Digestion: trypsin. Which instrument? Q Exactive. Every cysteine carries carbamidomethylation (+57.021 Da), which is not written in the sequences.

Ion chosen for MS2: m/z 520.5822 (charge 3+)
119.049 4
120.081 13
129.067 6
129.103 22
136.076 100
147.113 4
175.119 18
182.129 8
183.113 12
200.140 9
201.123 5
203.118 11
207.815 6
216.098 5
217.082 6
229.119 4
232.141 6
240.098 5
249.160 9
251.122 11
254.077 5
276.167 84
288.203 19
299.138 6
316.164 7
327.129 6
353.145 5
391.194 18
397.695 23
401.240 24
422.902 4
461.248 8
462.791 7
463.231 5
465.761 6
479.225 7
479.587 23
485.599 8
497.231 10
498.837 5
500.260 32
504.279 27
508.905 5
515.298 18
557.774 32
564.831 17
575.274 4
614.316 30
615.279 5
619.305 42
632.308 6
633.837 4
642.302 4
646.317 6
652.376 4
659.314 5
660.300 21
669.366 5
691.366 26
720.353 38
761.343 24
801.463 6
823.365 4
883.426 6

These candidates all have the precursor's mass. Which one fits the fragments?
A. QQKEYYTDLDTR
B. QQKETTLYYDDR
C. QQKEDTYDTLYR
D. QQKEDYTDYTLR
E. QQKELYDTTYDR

A. Per candidate, the matched b and y ions number 6 for A, 1 for B, 1 for C, 2 for D and 1 for E.

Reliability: 0.99
Fragment assignments:
136.076	immonium Y
175.119	y1
201.123	DL-CO internal
217.082	TD internal
229.119	DL internal
240.098	b2-NH3
276.167	y2
391.194	y3
504.279	y4
619.305	y5
659.314	b5-H2O
660.300	b5-NH3
720.353	y6
823.365	b6-NH3